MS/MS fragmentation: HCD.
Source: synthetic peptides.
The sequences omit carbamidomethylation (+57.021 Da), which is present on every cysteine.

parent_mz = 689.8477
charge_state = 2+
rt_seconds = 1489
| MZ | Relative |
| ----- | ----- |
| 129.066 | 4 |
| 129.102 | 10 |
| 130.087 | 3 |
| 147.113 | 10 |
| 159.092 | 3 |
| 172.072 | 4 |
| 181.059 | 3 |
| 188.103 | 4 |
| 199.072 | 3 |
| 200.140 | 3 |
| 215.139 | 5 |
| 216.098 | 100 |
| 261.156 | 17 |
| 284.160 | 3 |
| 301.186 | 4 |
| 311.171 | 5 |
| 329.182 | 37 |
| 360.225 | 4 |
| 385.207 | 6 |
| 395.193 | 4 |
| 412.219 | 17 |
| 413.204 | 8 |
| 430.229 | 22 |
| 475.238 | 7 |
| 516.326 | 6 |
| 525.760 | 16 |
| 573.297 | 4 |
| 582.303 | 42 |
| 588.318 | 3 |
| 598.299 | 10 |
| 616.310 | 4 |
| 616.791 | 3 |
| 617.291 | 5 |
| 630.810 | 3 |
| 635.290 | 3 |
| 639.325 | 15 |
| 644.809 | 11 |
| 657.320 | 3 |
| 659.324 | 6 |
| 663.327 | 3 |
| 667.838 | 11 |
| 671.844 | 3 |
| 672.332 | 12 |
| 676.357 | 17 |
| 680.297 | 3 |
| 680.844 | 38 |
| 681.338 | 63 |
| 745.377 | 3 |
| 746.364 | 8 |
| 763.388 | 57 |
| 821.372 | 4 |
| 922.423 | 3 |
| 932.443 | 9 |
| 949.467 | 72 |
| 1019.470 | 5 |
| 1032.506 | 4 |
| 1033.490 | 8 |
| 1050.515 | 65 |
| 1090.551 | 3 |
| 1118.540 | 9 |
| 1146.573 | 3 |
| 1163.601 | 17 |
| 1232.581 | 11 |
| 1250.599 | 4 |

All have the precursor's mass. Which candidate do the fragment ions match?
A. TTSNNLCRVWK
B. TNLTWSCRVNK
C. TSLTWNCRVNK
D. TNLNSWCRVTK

(B)

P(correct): 0.99
Identified fragments: 216.10 = b2, 949.47 = y7, 1050.52 = y8, 681.34 = p-NH3 2+, 763.39 = y6, 582.30 = y9 2+, 680.84 = p-H2O 2+, 329.18 = b3, 430.23 = b4, 261.16 = y2, 1163.60 = y9, 676.36 = y5, 412.22 = b4-H2O, 525.76 = y8 2+, 639.33 = y10 2+, 1232.58 = b10, 598.30 = b5-H2O, 129.10 = y1-H2O, 147.11 = y1, 1118.54 = b9, 932.44 = y7-NH3, 1033.49 = y8-NH3, 746.36 = y6-NH3, 413.20 = b4-NH3, 475.24 = y7 2+, 659.32 = y5-NH3, 516.33 = y4, 1019.47 = b8, 215.14 = int(LT), 311.17 = b3-H2O, 573.30 = y9-H2O 2+, 1032.51 = y8-H2O, 360.23 = y3, 616.31 = b5, 301.19 = a3, 188.10 = a2, 1146.57 = y9-NH3, 1090.55 = a9, 130.09 = y1-NH3, 199.07 = b2-NH3, 159.09 = imm. W, 630.81 = y10-NH3 2+, 588.32 = a5, 745.38 = y6-H2O, 616.79 = b10 2+